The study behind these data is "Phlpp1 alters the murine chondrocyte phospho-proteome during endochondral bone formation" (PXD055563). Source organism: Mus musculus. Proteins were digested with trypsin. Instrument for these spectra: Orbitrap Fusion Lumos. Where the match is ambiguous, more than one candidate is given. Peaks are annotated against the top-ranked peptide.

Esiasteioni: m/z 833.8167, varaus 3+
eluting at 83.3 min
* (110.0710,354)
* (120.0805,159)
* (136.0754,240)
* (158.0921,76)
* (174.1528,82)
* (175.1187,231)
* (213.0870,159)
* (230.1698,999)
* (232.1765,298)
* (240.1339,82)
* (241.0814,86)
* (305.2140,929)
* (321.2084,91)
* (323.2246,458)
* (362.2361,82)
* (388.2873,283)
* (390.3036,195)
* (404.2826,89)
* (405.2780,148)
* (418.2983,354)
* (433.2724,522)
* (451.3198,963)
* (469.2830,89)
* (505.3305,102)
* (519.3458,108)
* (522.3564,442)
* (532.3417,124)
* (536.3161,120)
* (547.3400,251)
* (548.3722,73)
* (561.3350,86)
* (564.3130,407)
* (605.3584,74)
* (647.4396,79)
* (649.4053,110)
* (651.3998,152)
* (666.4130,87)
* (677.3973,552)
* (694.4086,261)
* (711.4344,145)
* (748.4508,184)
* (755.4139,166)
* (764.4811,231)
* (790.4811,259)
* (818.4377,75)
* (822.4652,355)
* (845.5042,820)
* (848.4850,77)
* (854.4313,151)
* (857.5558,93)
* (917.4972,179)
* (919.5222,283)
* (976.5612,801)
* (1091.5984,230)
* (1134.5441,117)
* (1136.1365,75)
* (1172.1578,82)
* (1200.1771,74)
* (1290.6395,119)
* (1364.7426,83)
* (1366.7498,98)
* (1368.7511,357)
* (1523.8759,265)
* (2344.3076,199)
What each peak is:
451.3198	y1
522.3564	y2
651.3998	y3
764.4811	y4
1091.5984	y7
433.2724	b1
564.3130	b2
677.3973	b3
790.4811	b4
919.5222	b5
1523.8759	b8
505.3305	y2-NH3
405.2780	a1
536.3161	a2
649.4053	a3
605.3584	internal-GK(tmtpro)D
305.2140	whole tag
Putative peptide: (tmtpro)-QMILEGK(tmtpro)DPDLEAK(tmtpro) (0.99)
Monoisotopic mass: 2498.4236 Da | Precursor error: +1.9 ppm | Bonds covered: 11 of 13 | Protein match: Probable ATP-dependent RNA helicase DDX49 (Ddx49, Q4FZF3) | Neutral mass: 2498.428 Da